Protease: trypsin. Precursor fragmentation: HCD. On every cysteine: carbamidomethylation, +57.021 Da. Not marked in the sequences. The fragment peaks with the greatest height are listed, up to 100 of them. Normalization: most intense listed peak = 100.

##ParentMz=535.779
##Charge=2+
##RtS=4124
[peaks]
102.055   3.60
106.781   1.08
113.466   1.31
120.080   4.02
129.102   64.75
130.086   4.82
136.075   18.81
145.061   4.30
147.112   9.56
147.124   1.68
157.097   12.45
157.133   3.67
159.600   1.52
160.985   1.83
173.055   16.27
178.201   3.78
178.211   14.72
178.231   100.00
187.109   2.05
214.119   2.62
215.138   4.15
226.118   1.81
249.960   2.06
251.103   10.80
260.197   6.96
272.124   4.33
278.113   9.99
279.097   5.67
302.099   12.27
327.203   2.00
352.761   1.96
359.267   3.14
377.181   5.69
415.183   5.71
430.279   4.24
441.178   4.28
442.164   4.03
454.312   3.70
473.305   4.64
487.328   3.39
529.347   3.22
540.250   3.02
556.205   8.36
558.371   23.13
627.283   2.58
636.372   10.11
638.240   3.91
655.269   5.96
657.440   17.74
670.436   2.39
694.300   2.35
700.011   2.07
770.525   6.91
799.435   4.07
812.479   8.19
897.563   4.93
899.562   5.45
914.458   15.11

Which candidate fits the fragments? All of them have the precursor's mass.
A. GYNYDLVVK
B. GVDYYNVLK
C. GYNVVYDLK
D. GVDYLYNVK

B = GVDYYNVLK. Count of matched b and y ions: 1 for A, 9 for B, 2 for C and 6 for D.

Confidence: 0.99
Annotated peaks: [(129.102, "a2"), (130.086, "y1-NH3"), (136.075, "Imm-Y"), (147.112, "y1"), (157.097, "b2"), (260.197, "y2"), (272.124, "b3"), (327.203, "int(NVL)"), (359.267, "y3"), (377.181, "int(YNV)"), (441.178, "int(YYN)"), (442.164, "int(DYY)"), (473.305, "y4"), (556.205, "int(DYYN)"), (636.372, "y5"), (799.435, "y6"), (914.458, "y7")]